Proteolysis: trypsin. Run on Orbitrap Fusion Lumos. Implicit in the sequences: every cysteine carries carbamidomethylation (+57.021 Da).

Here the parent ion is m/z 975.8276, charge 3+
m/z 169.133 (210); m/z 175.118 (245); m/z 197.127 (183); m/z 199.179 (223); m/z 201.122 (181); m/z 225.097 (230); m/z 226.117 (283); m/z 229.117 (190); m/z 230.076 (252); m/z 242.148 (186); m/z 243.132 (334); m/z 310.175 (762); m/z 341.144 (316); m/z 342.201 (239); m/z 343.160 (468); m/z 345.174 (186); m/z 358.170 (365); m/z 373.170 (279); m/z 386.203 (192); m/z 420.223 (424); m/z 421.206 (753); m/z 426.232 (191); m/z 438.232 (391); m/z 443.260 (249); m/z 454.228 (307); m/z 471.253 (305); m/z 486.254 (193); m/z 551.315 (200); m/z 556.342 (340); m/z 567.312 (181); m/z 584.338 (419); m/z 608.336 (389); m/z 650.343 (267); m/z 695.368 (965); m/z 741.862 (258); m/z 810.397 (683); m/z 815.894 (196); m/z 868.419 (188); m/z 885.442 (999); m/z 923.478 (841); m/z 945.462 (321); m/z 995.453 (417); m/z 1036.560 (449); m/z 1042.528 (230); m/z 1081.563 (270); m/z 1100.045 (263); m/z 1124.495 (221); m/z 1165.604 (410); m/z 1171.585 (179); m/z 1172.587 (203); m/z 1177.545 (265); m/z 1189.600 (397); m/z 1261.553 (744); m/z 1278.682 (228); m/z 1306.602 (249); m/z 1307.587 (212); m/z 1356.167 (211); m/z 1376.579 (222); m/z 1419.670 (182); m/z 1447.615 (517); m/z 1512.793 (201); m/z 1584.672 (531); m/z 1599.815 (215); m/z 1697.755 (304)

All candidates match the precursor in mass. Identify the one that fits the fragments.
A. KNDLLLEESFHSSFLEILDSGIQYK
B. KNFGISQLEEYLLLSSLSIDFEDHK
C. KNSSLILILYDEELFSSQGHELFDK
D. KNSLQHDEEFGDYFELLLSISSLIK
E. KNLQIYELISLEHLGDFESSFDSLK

KNDLLLEESFHSSFLEILDSGIQYK, choice A. Matches (b and y ions) = 19 for A, 0 for B, 0 for C, 1 for D and 0 for E.

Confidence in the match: near certain
Peak assignments: y(2) 310.175, y(3) 438.232, y(4) 551.315, y(5) 608.336, y(6) 695.368, y(7) 810.397, y(8) 923.478, y(9) 1036.560, y(10) 1165.604, y(11) 1278.682, y(13) 1512.793, y(14) 1599.815, y(20)^2+ 1171.585, b(3) 358.170, b(4) 471.253, b(5) 584.338, b(9) 1042.528, b(10) 1189.600, b(16)^2+ 945.462, y(3)-18 420.223, y(3)-17 421.206, b(2)-17 226.117, b(3)-17 341.144, b(4)-17 454.228, b(5)-17 567.312, b(13)-18^2+ 741.862, a(4) 443.260, a(5) 556.342, internal DL-28 201.122, internal HS 225.097, internal DL 229.117, internal ND 230.076, internal IQ 242.148, internal LE 243.132, internal DLL 342.201, internal NDL 343.160, internal LDSG 373.170, internal SGIQ 386.203